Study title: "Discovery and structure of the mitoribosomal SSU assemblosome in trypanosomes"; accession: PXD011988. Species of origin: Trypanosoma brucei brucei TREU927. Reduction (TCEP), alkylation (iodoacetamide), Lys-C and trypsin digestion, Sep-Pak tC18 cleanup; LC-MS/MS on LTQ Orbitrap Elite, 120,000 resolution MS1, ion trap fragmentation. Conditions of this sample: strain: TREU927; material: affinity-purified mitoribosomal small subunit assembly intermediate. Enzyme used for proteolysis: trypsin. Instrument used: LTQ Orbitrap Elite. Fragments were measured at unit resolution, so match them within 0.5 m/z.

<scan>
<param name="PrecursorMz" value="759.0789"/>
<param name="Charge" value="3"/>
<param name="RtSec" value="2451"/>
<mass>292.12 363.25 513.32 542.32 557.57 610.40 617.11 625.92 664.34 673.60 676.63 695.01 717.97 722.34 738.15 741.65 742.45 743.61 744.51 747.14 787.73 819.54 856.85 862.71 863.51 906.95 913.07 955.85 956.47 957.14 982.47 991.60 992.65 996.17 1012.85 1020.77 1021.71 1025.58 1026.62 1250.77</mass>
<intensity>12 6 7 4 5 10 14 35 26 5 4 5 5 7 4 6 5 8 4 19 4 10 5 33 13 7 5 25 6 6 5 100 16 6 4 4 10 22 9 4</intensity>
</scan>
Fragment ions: 625.92 -> y11^2 or b11^2; 1025.58 -> y9 or b9; 617.11 -> b11-18^2 or y11-18^2; 292.12 -> b5-18^2; 722.34 -> y6; 717.97 -> b13-18^2; 913.07 -> b17^2; 676.63 -> b12^2; 1012.85 -> y18^2; 787.73 -> y14^2
Possible identities:
* NHHVLTPLLPQTTTGTLEFR, 0.90
Modified residues: none
Error: +1.2 ppm
Intensity explained: 23%
Bond coverage: 5 of 19
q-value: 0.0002
Source protein: NADH dehydrogenase (Tb10.6k15.0960, Q38A31)
Residues: 43-62
Protein's organism: Trypanosoma brucei
Measured neutral mass: 2274.215 Da
Order taken from the database: N1-H2, H3-T6, P7-T12, G15-L17, E18-R20